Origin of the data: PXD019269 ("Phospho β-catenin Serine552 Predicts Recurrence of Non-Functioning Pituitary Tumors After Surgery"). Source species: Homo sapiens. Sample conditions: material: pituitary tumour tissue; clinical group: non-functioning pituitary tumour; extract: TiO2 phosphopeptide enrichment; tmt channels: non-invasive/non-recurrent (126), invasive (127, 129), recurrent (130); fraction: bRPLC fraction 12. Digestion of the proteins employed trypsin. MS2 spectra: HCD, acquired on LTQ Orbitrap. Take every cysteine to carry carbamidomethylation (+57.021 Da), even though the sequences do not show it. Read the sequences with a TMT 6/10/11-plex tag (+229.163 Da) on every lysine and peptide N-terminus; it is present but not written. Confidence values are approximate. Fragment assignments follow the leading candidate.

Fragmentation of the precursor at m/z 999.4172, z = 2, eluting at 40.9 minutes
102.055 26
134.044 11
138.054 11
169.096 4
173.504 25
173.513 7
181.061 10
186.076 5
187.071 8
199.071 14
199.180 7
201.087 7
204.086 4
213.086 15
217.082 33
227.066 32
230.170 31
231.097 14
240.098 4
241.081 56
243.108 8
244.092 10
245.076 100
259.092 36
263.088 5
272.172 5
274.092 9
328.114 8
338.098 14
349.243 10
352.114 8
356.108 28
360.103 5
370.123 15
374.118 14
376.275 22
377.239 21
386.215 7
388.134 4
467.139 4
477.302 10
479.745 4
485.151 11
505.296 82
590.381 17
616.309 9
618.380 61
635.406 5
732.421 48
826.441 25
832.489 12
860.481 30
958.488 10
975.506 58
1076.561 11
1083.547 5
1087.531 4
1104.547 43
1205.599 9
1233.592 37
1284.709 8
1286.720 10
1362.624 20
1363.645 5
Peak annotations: 102.06 imm. E | 134.04 y1 | 230.17 cleaved tag | 231.10 int(EE-CO) | 241.08 int(EE-H2O) | 243.11 int(NQ) | 244.09 int(QD) | 245.08 y2-H2O | 259.09 int(EE) | 263.09 y2 | 349.24 a1 | 356.11 int(DEE-H2O) | 360.10 y3-H2O | 370.12 int(EEE-H2O) | 374.12 int(DEE) | 377.24 b1 | 388.13 int(EEE) | 477.30 a2 | 505.30 b2 | 590.38 a3 | 618.38 b3 | 732.42 b4 | 832.49 a5 | 860.48 b5 | 958.49 b6-NH3 | 975.51 b6 | 1076.56 a7 | 1087.53 b7-NH3 | 1104.55 b7 | 1205.60 a8 | 1233.59 b8 | 1362.62 b9
ID: FQINQDEEEEEDED
Probability correct: 99%
Modified residues: only the fixed ones
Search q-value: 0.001
Source protein: Large ribosomal subunit protein eL22 (RPL22, P35268)
Neutral mass: 1996.820 Da